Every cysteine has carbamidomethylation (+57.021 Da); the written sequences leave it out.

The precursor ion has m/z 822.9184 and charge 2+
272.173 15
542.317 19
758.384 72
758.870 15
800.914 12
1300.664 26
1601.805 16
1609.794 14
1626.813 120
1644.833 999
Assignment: KSEATGTEAVEGGRPR - strong
Modified residues: none | Precursor mass error: -0.3 ppm | Matched intensity: 82% | Bonds covered: 4 of 15 | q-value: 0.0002 | From protein: DNA polymerase I (polA2, A0ABY3Z8J2) | Residues: 8-23 | Taxon: Streptomyces rimosus | Precursor neutral mass: 1643.822 Da | Order not fixed by the main ion series: S2-E3, A4-E11, G12-R14, P15-R16
Peak annotations: y2 at 272.173, y5 at 542.317, y13 at 1300.664, y15^2+ at 758.870, precursor at 1644.833

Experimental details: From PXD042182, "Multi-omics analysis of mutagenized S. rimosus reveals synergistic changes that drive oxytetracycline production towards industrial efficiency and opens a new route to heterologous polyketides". Material from Streptomyces rimosus subsp. rimosus was analysed. Sample conditions: material: cells. Protein cleavage by trypsin. Data acquired on Q Exactive HF. Note that fragments of known charge are reported as if singly charged.